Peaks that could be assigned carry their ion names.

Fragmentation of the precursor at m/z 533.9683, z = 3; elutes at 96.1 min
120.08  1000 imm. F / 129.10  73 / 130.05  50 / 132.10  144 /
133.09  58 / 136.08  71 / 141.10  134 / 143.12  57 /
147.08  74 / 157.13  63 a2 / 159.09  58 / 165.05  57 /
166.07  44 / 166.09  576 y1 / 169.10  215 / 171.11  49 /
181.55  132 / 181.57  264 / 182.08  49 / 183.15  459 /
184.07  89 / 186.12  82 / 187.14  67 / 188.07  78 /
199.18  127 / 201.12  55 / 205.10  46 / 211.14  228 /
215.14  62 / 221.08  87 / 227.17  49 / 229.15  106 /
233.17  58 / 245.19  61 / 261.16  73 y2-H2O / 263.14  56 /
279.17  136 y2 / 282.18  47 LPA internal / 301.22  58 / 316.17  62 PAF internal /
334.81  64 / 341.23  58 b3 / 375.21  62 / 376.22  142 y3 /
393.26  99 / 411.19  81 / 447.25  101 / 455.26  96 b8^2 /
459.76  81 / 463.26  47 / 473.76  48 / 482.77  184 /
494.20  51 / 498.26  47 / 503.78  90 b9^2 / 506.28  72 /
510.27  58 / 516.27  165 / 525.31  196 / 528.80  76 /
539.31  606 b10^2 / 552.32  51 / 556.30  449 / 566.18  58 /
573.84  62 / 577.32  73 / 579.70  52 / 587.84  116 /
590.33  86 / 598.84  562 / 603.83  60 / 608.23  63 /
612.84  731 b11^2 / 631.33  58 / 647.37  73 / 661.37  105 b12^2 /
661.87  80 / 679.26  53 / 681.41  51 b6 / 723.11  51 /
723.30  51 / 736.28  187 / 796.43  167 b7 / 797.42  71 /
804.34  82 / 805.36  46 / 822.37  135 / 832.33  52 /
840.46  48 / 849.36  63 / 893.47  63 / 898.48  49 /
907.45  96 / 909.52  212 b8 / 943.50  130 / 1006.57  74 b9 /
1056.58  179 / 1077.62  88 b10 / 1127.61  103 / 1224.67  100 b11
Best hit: ALRKPDDLPAFPLF
Posterior probability: 0.99
Other candidates: -
Chemical formula: C77H118N18O19; Intensity explained: 36%; Cleavages seen: 9 of 13; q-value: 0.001; Protein match: Choline transporter-like protein 2 (SLC44A2, Q8IWA5); Species: Homo sapiens; Residues whose order the peaks leave open: A1-R3, K4-D6

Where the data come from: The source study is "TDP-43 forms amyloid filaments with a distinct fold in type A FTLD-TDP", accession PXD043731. organism=Homo sapiens. The protein sample was treated with chymotrypsin for digestion. Spectra from Orbitrap Eclipse, fragmentation method HCD.